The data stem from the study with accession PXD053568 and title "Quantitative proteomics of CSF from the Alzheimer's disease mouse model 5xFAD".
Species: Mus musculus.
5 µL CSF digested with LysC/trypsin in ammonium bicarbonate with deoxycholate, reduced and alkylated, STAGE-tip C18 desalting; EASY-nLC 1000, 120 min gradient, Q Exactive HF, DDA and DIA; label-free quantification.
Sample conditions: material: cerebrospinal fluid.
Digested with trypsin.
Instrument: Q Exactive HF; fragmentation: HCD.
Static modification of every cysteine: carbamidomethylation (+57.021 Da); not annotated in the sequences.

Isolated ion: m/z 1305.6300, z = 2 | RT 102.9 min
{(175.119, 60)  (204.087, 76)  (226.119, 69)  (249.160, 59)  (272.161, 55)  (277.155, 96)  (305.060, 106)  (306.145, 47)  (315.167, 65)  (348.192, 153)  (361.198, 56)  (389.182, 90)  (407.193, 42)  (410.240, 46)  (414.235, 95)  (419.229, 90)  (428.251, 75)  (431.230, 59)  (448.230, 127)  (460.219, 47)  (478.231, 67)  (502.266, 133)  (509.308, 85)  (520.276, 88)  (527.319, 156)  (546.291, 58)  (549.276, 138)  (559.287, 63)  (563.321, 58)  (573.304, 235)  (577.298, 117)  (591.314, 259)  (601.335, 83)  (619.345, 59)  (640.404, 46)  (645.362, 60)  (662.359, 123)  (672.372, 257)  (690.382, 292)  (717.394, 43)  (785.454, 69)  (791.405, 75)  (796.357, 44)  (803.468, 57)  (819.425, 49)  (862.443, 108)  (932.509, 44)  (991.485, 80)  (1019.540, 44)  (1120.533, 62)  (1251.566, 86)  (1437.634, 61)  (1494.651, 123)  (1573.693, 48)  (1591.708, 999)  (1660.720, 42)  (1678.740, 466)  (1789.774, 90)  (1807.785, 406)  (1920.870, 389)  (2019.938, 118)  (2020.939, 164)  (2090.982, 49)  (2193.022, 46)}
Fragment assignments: 175.119 (y1), 249.160 (a2), 272.161 (internal TAV), 277.155 (b2), 306.145 (internal YAA), 315.167 (internal AATA), 348.192 (b3), 361.198 (y2), 407.193 (internal YAAT), 419.229 (b4), 448.230 (y3), 502.266 (b5-18), 520.276 (b5), 549.276 (y4), 563.321 (a6), 573.304 (b6-18), 591.314 (b6), 662.359 (y5), 672.372 (b7-18), 690.382 (b7), 785.454 (b8-18), 791.405 (y6), 796.357 (y14^2+), 803.468 (b8), 862.443 (y7), 932.509 (b9), 991.485 (y8), 1019.540 (b10), 1120.533 (y9), 1251.566 (y10), 1437.634 (y12), 1494.651 (y13), 1573.693 (y14-18), 1591.708 (y14), 1660.720 (y15-18), 1678.740 (y15), 1789.774 (y16-18), 1807.785 (y16), 1920.870 (y17), 2019.938 (y18), 2020.939 (y18 M+1), 2090.982 (y19)
Candidate: LYAATAVIESPGGEMEEAELTSWR
Confidence in the match: almost certain, 99%
Modified residues: none; Molecular formula: C114H176N28O40S; Matched intensity: 79%; Bonds covered: 21 of 23; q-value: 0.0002; Precursor neutral mass: 2609.245 Da